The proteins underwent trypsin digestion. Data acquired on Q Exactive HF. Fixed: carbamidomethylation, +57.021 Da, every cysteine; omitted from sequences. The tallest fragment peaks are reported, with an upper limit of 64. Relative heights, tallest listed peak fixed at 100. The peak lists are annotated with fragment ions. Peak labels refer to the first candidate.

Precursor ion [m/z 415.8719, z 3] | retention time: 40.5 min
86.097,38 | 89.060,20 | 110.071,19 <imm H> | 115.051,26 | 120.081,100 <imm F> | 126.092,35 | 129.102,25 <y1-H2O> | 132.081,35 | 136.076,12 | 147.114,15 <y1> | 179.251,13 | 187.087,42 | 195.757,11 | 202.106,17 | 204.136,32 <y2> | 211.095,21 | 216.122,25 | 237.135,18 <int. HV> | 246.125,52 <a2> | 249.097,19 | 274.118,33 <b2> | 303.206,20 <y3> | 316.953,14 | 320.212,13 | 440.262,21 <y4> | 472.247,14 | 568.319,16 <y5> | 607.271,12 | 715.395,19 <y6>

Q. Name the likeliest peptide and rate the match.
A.
#1 SWEGAFQHVGK (confidence 99%)

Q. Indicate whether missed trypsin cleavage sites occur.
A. Zero.